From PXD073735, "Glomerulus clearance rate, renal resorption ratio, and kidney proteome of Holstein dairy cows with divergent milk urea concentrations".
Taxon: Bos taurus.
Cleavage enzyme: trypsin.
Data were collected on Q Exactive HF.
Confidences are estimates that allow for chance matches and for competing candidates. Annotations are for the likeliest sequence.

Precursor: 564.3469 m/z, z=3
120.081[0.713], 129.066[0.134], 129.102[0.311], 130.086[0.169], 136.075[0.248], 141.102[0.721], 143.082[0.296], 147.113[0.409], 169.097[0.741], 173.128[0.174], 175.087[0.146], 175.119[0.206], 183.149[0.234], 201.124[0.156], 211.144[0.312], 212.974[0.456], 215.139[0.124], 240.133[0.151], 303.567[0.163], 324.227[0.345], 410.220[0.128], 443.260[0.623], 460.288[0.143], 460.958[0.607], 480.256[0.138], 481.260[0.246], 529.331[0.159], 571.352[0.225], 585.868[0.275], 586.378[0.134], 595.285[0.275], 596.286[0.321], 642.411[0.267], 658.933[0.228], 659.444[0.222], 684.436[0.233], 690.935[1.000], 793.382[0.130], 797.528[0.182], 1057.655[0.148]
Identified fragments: y12^2 = 690.935; y4 = 443.260; y1 = 147.113; internal PLL = 324.227; y1-H2O = 129.102; b2 = 143.082; y10^2 = 585.868; y11^2 = 642.411; y6 = 684.436; y12-CH4SO^2 = 658.933; y5 = 571.352; y7 = 797.528; y1-NH3 = 130.086; y9^2 = 529.331; b3 = 240.133; y9 = 1057.655
First choice: AAPAPLLLM[Oxidation]ILKPAQK
Chance of being right: 99%
Modified residues: oxidation on M9 | Calculated monoisotopic mass: 1690.0215 Da | Precursor mass error: -1.6 ppm | Matched intensity: 42% | Bond coverage: 11 of 15 | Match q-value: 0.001 | Protein match: Metalloendopeptidase OMA1, mitochondrial (OMA1, Q3SZN3) | Precursor neutral mass: 1690.019 Da | Stretches of unproven order: L8-M9, P13-Q15